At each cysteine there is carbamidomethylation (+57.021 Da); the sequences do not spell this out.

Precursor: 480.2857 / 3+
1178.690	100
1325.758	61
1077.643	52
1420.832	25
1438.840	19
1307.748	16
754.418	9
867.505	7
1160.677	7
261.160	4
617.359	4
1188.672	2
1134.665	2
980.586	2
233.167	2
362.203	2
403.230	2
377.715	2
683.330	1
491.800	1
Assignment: IFTPLLHK[hydroxyisobutyryl]IDR (confidence 0.90)
Modified residues: hydroxyisobutyrylation on K8
Precursor mass error: +0.6 ppm
Intensity explained: 90%
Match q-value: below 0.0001
Precursor neutral mass: 1437.835 Da
Residues the ladder does not order: I9-R11
What each peak is: {"a2": 233.167, "b2": 261.160, "y5^2": 377.715, "y3": 403.230, "y4": 617.359, "y5": 754.418, "y6": 867.505, "y7": 980.586, "y8": 1077.643, "y9-H2O": 1160.677, "y9": 1178.690, "y10-H2O": 1307.748, "y10": 1325.758, "precursor": 1438.840}

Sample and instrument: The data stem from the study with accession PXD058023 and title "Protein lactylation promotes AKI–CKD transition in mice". Sample origin: Mus musculus. Experimental condition: material: kidney. Digest: trypsin. The mass spectrometer used for acquisition was timsTOF Pro. Multiply charged fragments may be listed at their singly charged m/z, since the data were charge-deconvoluted.